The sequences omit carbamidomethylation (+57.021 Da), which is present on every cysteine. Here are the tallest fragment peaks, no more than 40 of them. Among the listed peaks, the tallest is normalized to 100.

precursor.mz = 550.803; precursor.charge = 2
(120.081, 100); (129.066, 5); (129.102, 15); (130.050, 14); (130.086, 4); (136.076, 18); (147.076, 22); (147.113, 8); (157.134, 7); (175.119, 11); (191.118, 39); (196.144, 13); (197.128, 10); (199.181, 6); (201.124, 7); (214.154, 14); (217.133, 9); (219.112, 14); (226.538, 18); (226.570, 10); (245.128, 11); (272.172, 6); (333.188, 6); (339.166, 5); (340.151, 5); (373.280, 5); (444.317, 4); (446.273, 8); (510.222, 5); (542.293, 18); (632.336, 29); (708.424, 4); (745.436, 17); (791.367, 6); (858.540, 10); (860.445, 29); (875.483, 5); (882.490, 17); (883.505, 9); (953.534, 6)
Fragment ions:
| m/z | ion |
|---|---|
| 120.081 | imm(F) |
| 129.102 | y1-H2O |
| 130.086 | y1-NH3 |
| 136.076 | imm(Y) |
| 147.113 | y1 |
| 191.118 | a2 |
| 219.112 | b2 |
| 373.280 | y3 |
| 444.317 | y4 |
| 542.293 | parent-NH3²⁺ |
| 708.424 | y6 |
| 882.490 | y8 |
| 953.534 | y9 |
Peptide candidates:
- FASSTYALLK | almost certain, 99%
PTMs: none
Formula: C52H81N11O15
Calculated monoisotopic mass: 1099.5914 Da
Source protein: DUF3883 domain-containing protein (CBS1_05165, A0ABX5QRZ6)
Residues: 380-389
Neutral mass: 1099.591 Da
Stretches of unproven order: T5-Y6

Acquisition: The sample originates from Fervidobacterium changbaicum. Recorded for this sample: strain: CBS-1; genome: CP026721. The digesting enzyme was trypsin. Instrument of acquisition: Orbitrap Exploris 480.